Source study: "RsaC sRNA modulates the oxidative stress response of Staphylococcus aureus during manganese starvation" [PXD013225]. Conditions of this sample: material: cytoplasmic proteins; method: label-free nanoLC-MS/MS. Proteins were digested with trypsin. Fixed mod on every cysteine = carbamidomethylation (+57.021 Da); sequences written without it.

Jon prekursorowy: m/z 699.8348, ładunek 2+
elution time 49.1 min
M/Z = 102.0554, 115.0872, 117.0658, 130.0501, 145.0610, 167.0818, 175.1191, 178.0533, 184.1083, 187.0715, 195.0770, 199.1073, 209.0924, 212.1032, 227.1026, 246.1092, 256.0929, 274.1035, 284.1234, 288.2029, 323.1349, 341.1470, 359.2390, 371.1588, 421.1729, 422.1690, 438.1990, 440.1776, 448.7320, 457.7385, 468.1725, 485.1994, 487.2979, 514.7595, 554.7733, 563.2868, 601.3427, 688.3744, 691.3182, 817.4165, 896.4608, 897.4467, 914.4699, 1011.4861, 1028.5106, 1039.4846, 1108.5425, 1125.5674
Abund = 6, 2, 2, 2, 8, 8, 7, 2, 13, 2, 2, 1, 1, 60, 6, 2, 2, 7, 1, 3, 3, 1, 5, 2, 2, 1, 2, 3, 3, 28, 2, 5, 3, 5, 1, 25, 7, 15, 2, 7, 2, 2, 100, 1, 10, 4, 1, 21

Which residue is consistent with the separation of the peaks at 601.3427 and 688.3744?
The gap comes to 87.0317. The residue that fits is serine (S), residue mass 87.0320.

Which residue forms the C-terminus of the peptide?
Arginine, symbol R.

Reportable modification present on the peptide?
No.

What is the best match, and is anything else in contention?
* SGEPNPESNQALR 0.99

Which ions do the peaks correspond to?
immonium E (102.0554); a_2 (117.0658); b_2 (145.0610); y_1 (175.1191); internal-PN-CO (184.1083); internal-GE (187.0715); internal-EP-CO (199.1073); internal-EP-H2O (209.0924); internal-PN (212.1032); internal-EP (227.1026); a_3 (246.1092); b_3-H2O (256.0929); b_3 (274.1035); internal-GEP (284.1234); y_2 (288.2029); internal-EPN-H2O (323.1349); internal-EPN (341.1470); y_3 (359.2390); b_4 (371.1588); internal-EPNP (438.1990); y_8-H2O(2+) (448.7320); y_8(2+) (457.7385); b_5-NH3 (468.1725); b_5 (485.1994); y_4 (487.2979); y_9(2+) (514.7595); y_10-NH3(2+) (554.7733); y_10(2+) (563.2868); y_5 (601.3427); y_6 (688.3744); parent-NH3(2+) (691.3182); y_7 (817.4165); y_8-H2O (896.4608); y_8-NH3 (897.4467); y_8 (914.4699); y_9-NH3 (1011.4861); y_9 (1028.5106); y_10-NH3 (1108.5425); y_10 (1125.5674)